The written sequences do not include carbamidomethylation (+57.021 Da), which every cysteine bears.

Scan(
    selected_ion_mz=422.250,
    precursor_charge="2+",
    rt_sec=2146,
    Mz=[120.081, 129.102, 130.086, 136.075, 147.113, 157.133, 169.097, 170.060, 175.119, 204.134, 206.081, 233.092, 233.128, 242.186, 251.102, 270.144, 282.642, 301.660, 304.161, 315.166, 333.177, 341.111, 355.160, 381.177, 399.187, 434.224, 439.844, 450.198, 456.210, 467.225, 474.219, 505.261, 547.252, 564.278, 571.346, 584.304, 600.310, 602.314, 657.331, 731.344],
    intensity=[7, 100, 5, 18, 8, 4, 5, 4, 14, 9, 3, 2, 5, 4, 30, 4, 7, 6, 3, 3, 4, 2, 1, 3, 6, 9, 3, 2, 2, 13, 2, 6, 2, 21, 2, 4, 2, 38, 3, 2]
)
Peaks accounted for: y1 147.113, y2 204.134, y3 333.177, y4 434.224, y5 505.261, y6 602.314, y6²⁺ 301.660, b2 242.186, y1-H2O 129.102, y1-NH3 130.086, y3-H2O 315.166, y6-H2O 584.304, int PAT 270.144, int PATE 399.187, int PATEG 456.210
Peptide call: LKPATEGK (high)
PTMs: none; Elemental formula: C37H66N10O12; Bond coverage: 6 of 7; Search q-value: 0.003; Neutral mass: 842.485 Da; Peptide ends: one end was not made by the enzyme

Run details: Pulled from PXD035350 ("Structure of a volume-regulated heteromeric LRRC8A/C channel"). The study's record names Homo sapiens and Mus musculus. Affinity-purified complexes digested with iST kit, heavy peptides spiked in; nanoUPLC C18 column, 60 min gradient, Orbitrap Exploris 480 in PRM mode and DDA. Enzyme: trypsin. Instrument for these spectra: Orbitrap Exploris 480.